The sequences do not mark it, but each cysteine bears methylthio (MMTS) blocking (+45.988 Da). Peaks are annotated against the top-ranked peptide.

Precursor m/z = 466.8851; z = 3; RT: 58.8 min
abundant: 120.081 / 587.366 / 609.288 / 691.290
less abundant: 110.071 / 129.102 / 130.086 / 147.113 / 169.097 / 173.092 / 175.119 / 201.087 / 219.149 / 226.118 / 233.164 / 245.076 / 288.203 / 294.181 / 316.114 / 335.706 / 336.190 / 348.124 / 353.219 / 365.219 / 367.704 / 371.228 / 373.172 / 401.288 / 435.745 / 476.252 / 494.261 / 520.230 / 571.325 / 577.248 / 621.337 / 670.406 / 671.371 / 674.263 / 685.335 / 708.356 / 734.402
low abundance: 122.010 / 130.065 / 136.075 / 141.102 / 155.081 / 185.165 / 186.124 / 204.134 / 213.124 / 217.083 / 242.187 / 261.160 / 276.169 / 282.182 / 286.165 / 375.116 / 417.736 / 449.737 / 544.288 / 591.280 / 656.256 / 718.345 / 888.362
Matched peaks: F immonium (120.081), y1-H2O (129.102), y1-NH3 (130.086), y1 (147.113), int. DE-CO (217.083), b2 (242.187), int. DE (245.076), y2-H2O (276.169), y2 (294.181), int. DEA (316.114), b3-H2O (353.219), y3 (365.219), b3 (371.228), y4-H2O (476.252), y4 (494.261), b4 (520.230), b5 (577.248), y5-H2O (591.280), y5 (609.288), b6-NH3 (674.263), b6 (691.290), y6 (708.356), b8-NH3 (888.362)
Interpretation: KLECGNVDEAFK
Confidence: 99%
Modifications: only the fixed ones | Matched intensity: 51% | Backbone bonds with an ion: 10 of 11 | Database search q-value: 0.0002 | Protein's organism: Rattus norvegicus | Stretches of unproven order: K1-L2
Probably co-isolated: AEM(+15.99)WLIR [z=2] - y1 (175.119), b2 (201.087), y2 (288.203), b3 (348.124), y3 (401.288), y4 (587.366), y5 (734.402)

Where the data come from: organism=Rattus norvegicus. The proteins had been digested by trypsin. Instrument used: Orbitrap Exploris 480. Fragmentation used: HCD.